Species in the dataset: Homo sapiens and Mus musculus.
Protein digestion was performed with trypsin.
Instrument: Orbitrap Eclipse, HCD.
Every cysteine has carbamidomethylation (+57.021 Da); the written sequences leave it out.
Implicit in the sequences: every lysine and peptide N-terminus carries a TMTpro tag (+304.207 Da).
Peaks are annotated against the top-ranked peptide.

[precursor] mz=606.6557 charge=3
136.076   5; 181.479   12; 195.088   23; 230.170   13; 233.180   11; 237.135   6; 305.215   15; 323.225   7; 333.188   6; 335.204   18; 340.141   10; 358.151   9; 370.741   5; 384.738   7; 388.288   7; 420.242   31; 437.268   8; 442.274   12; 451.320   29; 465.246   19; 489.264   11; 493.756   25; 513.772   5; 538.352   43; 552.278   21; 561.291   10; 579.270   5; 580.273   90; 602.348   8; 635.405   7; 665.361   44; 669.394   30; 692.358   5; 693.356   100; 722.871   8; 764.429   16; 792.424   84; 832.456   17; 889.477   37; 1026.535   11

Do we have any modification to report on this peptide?
Modifications to report: none.

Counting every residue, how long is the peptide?
10 residues.

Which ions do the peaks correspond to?
451.320  y1 +K
538.352  y2 +S
669.394  y3 +M
335.204  y3++
832.456  y4 +Y
889.477  y5 +G
1026.535  y6 +H
513.772  y6++
420.242  b1 +D
580.273  b2 +C
693.356  b3 +I
792.424  b4 +V
465.246  b5++ +H
493.756  b6++ +G
552.278  a2
665.361  a3
764.429  a4
195.088  int HG
237.135  int VH
358.151  int HGY
136.076  Imm-Y
305.215  cleaved tag

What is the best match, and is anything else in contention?
DCIVHGYMSK - 0.99

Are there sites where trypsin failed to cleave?
None.

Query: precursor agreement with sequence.
theoretical_mz=606.6560; error=-0.5 ppm.